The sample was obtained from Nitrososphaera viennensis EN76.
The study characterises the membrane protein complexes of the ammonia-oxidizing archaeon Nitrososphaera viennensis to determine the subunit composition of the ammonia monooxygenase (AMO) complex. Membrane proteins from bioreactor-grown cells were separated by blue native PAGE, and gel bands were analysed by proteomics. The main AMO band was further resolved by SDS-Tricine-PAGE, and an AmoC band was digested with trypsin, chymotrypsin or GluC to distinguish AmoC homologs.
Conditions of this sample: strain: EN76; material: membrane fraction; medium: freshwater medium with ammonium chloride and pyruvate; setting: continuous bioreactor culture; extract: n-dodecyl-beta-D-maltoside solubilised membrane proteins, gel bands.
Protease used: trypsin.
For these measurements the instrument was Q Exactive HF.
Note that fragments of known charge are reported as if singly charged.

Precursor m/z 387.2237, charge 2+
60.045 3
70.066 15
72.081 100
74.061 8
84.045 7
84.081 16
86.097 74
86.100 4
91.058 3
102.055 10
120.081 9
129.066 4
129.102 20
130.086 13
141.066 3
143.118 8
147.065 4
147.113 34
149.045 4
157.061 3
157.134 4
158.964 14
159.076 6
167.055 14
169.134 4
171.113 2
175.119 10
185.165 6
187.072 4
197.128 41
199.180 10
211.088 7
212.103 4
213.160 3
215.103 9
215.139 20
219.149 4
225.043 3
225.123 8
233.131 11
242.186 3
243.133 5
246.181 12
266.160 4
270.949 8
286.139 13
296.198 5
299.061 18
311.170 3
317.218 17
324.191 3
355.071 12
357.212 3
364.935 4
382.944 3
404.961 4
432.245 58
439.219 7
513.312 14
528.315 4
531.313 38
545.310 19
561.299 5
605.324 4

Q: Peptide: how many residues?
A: Residues: 7.

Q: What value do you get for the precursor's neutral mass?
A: Using (m/z − 1.00728) × 2, the mass is 772.433 Da.

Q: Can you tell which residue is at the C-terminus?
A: That is lysine (K).

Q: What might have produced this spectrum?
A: ELVDAVK
Estimated probability: 99%
Competing matches: none

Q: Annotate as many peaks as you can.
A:
- immonium V, 72.081
- immonium E-H2O, 84.045
- immonium K-NH3, 84.081
- immonium L/I, 86.097
- a1, 102.055
- y1-H2O, 129.102
- y1-NH3, 130.086
- int. AV-CO, 143.118
- y1, 147.113
- int. DA-CO, 159.076
- int. AV, 171.113
- int. LV-CO, 185.165
- int. DA, 187.072
- int. LV, 213.160
- int. VD, 215.103
- a2, 215.139
- b2-H2O, 225.123
- b2, 243.133
- y2, 246.181
- y5²⁺, 266.160
- int. VDA, 286.139
- y3, 317.218
- b3-H2O, 324.191
- y4, 432.245
- b4-H2O, 439.219
- y5, 531.313

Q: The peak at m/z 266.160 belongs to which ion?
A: m/z: 266.160 | Ion: y5²⁺ | Description: the last 5 residues (VDAVK), charge 2+

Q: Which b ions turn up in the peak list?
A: b2.

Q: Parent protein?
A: Fructose-1,6-bisphosphate aldolase/phosphatase (fbp, A0A060HR72), residues 24 to 30; it is shared, with other genes numbering 1.

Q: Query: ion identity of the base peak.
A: m/z 72.081 is immonium V: the immonium ion of valine.